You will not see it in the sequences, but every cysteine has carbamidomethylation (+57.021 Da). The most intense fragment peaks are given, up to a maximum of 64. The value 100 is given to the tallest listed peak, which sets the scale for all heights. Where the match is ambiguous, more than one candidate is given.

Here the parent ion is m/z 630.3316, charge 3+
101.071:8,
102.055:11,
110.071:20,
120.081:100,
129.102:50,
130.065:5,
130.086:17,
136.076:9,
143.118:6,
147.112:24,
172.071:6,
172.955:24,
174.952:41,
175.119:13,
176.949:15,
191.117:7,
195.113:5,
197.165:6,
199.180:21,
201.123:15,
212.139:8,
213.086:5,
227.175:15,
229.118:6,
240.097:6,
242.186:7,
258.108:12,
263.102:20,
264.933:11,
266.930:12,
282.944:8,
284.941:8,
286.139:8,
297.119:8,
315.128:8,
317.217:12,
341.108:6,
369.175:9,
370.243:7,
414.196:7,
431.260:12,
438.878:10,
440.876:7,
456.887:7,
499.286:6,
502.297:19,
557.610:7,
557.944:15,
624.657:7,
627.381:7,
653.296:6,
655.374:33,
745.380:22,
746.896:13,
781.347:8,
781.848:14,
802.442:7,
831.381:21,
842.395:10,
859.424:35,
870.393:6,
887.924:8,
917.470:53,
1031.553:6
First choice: KIQEGVFDINNEANGIK, confident
Molecular formula: C82H133N23O28; Error: +2.1 ppm; Bonds covered: 12 of 16; Observed mass: 1887.973 Da; Residues whose order the peaks leave open: K1-I2, G5-V6, N11-E12, G15-I16
Peak labels: imm Q at 101.071 | imm E at 102.055 | imm F at 120.081 | y1-H2O at 129.102 | y1-NH3 at 130.086 | y1 at 147.112 | internal NG at 172.071 | internal DI-CO at 201.123 | internal DI at 229.118 | internal QE-H2O at 240.097 | b2 at 242.186 | internal QE at 258.108 | internal FD at 263.102 | internal EGV at 286.139 | internal QEG-H2O at 297.119 | internal QEG at 315.128 | y3 at 317.217 | b3 at 370.243 | internal QEGV at 414.196 | y4 at 431.260 | b4 at 499.286 | y5 at 502.297 | precursor-NH3+++ at 624.657 | a6 at 627.381 | b6 at 655.374 | y7 at 745.380 | b7 at 802.442 | y8-NH3 at 842.395 | y8 at 859.424 | b8 at 917.470

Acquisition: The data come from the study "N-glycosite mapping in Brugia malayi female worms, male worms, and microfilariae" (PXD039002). Organism: Brugia malayi. Sample details: material: whole worms; time: adult male; treatment: PNGase F deglycosylation in 18O water; extract: total tryptic peptides (no enrichment). The peptides come from proteins digested with trypsin. These spectra were measured on Q Exactive.